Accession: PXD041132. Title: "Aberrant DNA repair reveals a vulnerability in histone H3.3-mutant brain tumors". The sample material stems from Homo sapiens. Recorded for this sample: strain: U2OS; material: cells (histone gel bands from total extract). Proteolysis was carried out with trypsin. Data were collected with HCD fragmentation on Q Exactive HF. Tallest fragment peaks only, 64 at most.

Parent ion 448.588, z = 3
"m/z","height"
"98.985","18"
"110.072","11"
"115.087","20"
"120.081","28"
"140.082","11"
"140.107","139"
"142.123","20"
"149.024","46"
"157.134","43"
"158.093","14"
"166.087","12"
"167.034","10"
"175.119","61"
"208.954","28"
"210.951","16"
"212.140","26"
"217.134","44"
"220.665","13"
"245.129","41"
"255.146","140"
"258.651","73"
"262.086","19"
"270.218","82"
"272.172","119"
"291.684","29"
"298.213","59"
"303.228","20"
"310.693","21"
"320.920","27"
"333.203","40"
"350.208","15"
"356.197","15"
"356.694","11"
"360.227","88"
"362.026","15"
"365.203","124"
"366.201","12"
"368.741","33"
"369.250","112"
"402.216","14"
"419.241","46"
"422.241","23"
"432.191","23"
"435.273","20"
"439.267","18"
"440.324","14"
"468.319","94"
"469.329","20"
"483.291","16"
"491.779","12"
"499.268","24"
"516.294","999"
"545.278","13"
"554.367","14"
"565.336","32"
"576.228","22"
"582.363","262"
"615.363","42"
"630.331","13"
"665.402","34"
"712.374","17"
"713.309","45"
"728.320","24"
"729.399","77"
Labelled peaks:
m/z 175.119: y(1) +R
m/z 272.172: y(2) +P
m/z 419.241: y(3) +F
m/z 516.294: y(4) +P
m/z 258.651: y(4)++
m/z 615.363: y(5) +V
m/z 298.213: b(2) +K[Propionyl]L
m/z 369.250: b(3) +A
m/z 468.319: b(4) +V
m/z 582.363: b(5) +N
m/z 291.684: b(5)++
m/z 729.399: b(6) +M[Oxidation]
m/z 365.203: b(6)++
m/z 158.093: y(1)-NH3
m/z 255.146: y(2)-NH3
m/z 402.216: y(3)-NH3
m/z 499.268: y(4)-NH3
m/z 565.336: b(5)-NH3
m/z 665.402: b(6)-CH4SO
m/z 712.374: b(6)-NH3
m/z 356.197: b(6)-H2O++
m/z 356.694: b(6)-NH3++
m/z 157.134: a(1)
m/z 270.218: a(2)
m/z 440.324: a(4)
m/z 554.367: a(5)
m/z 217.134: PF-CO internal
m/z 245.129: PF internal
m/z 262.086: NM[Oxidation] internal
m/z 432.191: AVNM[Oxidation] internal
m/z 120.081: imm F
Best hit: K[Propionyl]LAVNM[Oxidation]VPFPR
Assignment confidence: 50%
Other candidates: [Propionyl]-KLAVNM[Oxidation]VPFPR (35%)
Too few site-determining ions to place the modification firmly.
Measured neutral mass: 1342.742 Da